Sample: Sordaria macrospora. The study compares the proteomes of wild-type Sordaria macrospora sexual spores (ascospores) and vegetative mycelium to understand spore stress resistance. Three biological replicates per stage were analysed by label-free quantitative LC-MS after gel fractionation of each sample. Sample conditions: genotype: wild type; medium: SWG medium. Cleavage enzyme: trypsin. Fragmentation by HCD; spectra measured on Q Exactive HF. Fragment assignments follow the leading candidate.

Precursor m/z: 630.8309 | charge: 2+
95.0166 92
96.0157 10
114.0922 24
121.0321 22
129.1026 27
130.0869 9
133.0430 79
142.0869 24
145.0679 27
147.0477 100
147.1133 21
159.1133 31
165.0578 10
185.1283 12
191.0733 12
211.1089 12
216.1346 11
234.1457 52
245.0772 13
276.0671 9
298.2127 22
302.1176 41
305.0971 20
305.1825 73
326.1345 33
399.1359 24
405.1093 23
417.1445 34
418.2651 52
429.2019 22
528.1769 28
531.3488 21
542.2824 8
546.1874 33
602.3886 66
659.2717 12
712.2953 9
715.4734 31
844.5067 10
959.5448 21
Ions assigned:
m/z 147.11: y1+
m/z 234.15: y2+
m/z 305.18: y3+
m/z 418.27: y4+
m/z 531.35: y5+
m/z 602.39: y6+
m/z 715.47: y7+
m/z 959.54: y9+
m/z 142.09: b1+
m/z 302.12: b2+
m/z 417.14: b3+
m/z 546.19: b4+
m/z 659.27: b5+
m/z 129.10: y1-H2O+
m/z 130.09: y1-NH3+
m/z 216.13: y2-H2O+
m/z 399.14: b3-H2O+
m/z 528.18: b4-H2O+
m/z 712.30: b6-H2O+
m/z 114.09: a1+
m/z 185.13: int IA
m/z 245.08: int DE
m/z 276.07: int C[+57.0215]D
m/z 298.21: int IAI
m/z 405.11: int C[+57.0215]DE
m/z 429.20: int DEIA
m/z 133.04: imm C(cam)
Sequence: [+27.9949]-IC[+57.0215]DEIAIIASK (prob. 0.90)
Mods: formylation on the N-terminus and carbamidomethylation on C2; Formula: C54H93N13O19S; Theoretical neutral mass: 1259.6431 Da; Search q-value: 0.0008; From protein: 40S ribosomal protein S17 (SMACR_07374, A0A8S8ZJZ2); Location: 34-44; Protein's organism: Sordaria macrospora; Measured neutral mass: 1259.647 Da